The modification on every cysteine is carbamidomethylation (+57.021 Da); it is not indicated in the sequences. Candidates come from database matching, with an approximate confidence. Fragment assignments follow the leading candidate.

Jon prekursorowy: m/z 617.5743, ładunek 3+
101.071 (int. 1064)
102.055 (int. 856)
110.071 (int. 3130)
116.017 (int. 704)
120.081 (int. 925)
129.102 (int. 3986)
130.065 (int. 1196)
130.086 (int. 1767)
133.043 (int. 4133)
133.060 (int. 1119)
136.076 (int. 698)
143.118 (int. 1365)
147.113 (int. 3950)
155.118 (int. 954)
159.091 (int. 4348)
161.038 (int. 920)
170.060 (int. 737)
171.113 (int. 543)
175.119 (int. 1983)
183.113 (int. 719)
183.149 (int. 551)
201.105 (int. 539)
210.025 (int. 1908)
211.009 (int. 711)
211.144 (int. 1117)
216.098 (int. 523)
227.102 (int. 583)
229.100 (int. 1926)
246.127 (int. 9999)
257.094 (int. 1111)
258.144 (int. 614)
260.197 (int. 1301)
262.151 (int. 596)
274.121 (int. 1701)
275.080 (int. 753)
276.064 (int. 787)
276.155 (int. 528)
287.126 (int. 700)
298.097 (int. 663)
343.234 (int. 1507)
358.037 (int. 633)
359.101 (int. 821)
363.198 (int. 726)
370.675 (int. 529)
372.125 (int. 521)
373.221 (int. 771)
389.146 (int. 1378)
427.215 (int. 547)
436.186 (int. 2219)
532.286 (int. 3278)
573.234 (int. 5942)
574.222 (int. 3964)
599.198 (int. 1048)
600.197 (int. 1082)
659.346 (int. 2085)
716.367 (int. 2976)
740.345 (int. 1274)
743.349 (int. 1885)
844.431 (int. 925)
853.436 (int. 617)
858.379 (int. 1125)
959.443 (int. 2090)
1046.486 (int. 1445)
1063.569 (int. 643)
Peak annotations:
147.113 → y1 +K
276.155 → y2 +E
436.186 → y3 +C
287.126 → y4++ +H
743.349 → y6 +GI
858.379 → y7 +D
274.121 → b2 +CL
389.146 → b3 +N(+0.98)
129.102 → y1-H2O
130.086 → y1-NH3
258.144 → y2-H2O
372.125 → b3-NH3
133.043 → a1
246.127 → a2
143.118 → GI-CO internal
171.113 → GI internal
216.098 → NT internal
275.080 → CN internal
276.064 → N(+0.98)C internal
298.097 → HC internal
102.055 → imm. E
110.071 → imm. H
Assignment: CLN(+0.98)CNDNTDGIHCEK
Estimated confidence: very likely, 85%
Not ruled out: CLNCN(+0.98)DNTDGIHCEK, long shot, 10%; CLNCNDN(+0.98)TDGIHCEK, long shot, 5%
The peaks do not settle the modification site.
Modifications: deamidation on N3 | Elemental formula: C70H111N23O30S3 | Explained intensity: 42% | Cleavages seen: 8 of 14 | Protein's organism: Homo sapiens | Neutral mass: 1849.701 Da | Order not shown by the fragments: C1-L2, C4-T8, G10-I11

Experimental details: The sample derives from Homo sapiens. Proteolysis was carried out with trypsin. Fragmentation by HCD.